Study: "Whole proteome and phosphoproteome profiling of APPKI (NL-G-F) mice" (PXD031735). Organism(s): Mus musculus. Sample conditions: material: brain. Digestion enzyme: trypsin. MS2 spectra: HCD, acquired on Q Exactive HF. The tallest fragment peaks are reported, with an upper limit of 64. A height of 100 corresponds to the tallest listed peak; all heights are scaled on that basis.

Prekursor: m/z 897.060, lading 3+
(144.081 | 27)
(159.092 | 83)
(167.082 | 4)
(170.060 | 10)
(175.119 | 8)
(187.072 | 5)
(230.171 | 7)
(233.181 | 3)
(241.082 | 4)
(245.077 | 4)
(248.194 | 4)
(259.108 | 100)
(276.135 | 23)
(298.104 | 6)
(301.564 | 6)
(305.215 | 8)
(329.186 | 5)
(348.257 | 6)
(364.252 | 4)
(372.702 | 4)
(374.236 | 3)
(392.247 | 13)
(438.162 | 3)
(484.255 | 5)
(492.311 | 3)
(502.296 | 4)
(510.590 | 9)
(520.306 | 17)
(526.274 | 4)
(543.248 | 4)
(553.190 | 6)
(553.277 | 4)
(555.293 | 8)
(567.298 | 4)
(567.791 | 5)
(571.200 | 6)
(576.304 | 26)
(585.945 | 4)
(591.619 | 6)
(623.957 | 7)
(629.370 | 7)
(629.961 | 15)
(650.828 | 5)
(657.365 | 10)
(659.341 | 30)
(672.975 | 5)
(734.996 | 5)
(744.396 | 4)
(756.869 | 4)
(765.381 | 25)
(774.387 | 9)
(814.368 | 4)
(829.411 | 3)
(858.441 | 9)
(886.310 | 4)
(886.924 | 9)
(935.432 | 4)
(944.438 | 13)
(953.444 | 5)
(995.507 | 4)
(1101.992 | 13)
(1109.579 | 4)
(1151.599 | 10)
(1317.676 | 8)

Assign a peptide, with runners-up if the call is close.
1. [+304.2071]-SQHSNHRPS[+79.9663]PDQDDEEGIWA: 99%

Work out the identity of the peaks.
ion	m/z
y2	276.135
b1	392.247
b2	520.306
b3	657.365
b3++	329.186
b4	744.396
b4++	372.702
b5	858.441
b6	995.507
b7	1151.599
b7++	576.304
b11++	814.368
b2-H2O	502.296
b7-H2O++	567.298
b7-NH3++	567.791
b9-H3PO4	1317.676
b9-H3PO4++	659.341
b11-H3PO4++	765.381
b12-H3PO4++	829.411
b13-H3PO4++	886.924
b14-H3PO4++	944.438
b17-H3PO4++	1101.992
a1	364.252
a2	492.311
a3	629.370
internal EG	187.072
internal DE	245.077
internal PDQDD	571.200
imm W	159.092
whole tag	305.215

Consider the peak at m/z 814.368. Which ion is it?
The ion at m/z 814.368 is b11++, corresponding to the first 11 residues (SQHSNHRPSPD), charge 2+.